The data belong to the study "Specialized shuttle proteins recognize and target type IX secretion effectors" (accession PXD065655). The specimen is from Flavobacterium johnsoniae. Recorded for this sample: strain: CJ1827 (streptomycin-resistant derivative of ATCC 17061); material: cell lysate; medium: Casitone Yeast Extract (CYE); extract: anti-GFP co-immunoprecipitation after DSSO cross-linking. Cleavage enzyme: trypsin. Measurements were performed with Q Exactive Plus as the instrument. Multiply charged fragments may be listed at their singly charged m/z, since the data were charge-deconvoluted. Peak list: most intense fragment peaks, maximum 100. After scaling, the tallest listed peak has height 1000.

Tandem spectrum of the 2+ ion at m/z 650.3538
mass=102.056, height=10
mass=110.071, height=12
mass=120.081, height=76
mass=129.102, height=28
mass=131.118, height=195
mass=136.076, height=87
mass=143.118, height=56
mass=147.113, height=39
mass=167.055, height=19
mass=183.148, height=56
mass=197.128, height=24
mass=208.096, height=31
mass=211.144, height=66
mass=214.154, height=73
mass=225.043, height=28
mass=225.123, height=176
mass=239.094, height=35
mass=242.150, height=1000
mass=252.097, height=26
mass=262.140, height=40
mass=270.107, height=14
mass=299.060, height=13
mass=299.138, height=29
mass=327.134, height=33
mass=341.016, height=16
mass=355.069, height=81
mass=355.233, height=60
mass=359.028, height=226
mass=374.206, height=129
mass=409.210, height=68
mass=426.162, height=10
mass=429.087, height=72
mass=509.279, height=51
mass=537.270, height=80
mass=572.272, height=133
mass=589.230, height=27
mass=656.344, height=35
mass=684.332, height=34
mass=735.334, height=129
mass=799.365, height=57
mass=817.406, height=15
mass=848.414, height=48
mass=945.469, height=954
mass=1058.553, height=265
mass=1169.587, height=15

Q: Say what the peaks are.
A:
m/z 120.081: Imm-F
m/z 129.102: y1-18
m/z 136.076: Imm-Y
m/z 147.113: y1
m/z 183.148: internal IP-28
m/z 211.144: internal IP
m/z 214.154: a2
m/z 225.123: b2-17
m/z 242.150: b2
m/z 262.140: y2
m/z 299.138: internal YY-28
m/z 327.134: internal YY
m/z 355.233: b3
m/z 374.206: internal PIY
m/z 409.210: y3
m/z 426.162: internal YFD
m/z 537.270: internal PIYY
m/z 572.272: y4
m/z 589.230: internal YYFD
m/z 735.334: y5
m/z 799.365: internal PIYYFD
m/z 848.414: y6
m/z 945.469: y7
m/z 1058.553: y8
m/z 1169.587: y9-17

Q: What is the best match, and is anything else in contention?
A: LQIPIYYFDK - 99%

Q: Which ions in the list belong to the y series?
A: y1, y2, y3, y4, y5, y6, y7 and y8.

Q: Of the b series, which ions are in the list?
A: b2 and b3.